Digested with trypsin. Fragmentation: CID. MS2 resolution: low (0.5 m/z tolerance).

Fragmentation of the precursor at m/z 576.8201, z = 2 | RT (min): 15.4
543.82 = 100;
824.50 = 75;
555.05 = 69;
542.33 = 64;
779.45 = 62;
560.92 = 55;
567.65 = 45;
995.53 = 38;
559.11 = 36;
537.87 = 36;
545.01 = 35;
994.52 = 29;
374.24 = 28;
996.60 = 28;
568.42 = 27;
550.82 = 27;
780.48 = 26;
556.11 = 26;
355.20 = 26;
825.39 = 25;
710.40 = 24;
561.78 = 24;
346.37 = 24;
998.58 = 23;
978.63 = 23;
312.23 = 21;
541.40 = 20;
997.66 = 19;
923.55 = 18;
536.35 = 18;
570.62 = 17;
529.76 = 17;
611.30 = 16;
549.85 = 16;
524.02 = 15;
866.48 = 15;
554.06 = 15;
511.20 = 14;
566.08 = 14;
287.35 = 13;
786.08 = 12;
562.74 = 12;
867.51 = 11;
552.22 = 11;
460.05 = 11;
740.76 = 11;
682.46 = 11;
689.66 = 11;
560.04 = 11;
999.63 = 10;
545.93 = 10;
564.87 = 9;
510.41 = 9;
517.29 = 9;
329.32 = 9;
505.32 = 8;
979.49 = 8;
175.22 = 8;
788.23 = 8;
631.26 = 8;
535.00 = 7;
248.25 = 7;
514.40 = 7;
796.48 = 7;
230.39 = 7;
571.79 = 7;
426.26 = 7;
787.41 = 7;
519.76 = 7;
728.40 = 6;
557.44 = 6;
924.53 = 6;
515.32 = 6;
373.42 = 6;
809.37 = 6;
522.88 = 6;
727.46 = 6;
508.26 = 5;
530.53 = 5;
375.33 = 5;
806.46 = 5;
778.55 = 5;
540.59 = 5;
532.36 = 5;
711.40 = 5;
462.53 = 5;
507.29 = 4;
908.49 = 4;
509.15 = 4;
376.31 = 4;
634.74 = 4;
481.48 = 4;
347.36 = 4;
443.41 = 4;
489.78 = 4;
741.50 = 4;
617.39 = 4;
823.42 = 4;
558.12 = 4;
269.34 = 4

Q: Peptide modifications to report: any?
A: Yes, this peptide has a TMT 6/10/11-plex tag on the N-terminus.

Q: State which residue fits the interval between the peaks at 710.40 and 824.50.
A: That is a gap of 114.10, so it matches asparagine (N) (residue mass 114.04).

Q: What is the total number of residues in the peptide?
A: A total of 10 residues.

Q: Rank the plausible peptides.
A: (+229.16)-GSPAPANPGR
Estimated confidence: secure

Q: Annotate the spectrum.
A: 175.22: y1, 329.32: y3, 611.30: y6, 682.46: y7, 779.45: y8, 866.48: y9, 287.35: b1, 374.24: b2, 542.33: b4, 710.40: b6, 824.50: b7, 978.63: b9, 312.23: y3-NH3, 426.26: y4-NH3, 806.46: b7-H2O, 796.48: a7, 567.65: precursor-H2O^2, 375.33: b2 M+1, 711.40: b6 M+1, 780.48: y8 M+1, 825.39: b7 M+1, 979.49: b9 M+1

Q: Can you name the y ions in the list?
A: y1, y3, y6, y7, y8 and y9.

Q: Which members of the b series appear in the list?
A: b1, b2, b4, b6, b7 and b9.